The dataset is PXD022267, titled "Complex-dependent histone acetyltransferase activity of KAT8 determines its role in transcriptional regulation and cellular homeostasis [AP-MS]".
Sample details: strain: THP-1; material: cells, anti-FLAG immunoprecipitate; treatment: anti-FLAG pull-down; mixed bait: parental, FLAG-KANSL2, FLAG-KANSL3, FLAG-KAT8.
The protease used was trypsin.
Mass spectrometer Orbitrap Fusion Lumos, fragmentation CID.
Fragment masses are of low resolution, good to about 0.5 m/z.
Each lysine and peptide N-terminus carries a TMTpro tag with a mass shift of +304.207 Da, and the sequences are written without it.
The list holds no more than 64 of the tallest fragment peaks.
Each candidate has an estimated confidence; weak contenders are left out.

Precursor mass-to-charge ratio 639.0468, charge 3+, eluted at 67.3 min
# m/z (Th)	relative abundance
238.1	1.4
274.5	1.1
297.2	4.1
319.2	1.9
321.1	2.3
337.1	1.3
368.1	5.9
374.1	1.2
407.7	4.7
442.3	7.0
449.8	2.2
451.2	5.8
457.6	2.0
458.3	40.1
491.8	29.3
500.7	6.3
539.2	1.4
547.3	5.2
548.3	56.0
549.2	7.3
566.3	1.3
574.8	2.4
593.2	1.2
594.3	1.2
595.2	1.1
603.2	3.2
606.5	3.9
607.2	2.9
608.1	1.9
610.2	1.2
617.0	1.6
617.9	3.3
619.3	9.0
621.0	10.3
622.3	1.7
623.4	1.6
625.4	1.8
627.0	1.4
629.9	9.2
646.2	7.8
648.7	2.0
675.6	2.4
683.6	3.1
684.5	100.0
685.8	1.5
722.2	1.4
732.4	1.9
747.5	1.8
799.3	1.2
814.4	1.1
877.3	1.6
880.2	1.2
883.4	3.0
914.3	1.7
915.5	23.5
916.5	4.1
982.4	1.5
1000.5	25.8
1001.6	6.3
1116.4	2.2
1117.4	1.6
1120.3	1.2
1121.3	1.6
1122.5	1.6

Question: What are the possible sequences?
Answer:
  QAAAPASVPAQAPK, firm, 99%

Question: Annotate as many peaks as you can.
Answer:
mz,ion
548.3,y2
619.3,y3
915.5,y6
458.3,y6^2+
646.2,b4
407.7,b6^2+
1000.5,b8
500.7,b8^2+
684.5,b12^2+
883.4,b7-H2O
442.3,b7-H2O^2+
491.8,b8-H2O^2+
547.3,a3
916.5,y6 isotope
1001.6,b8 isotope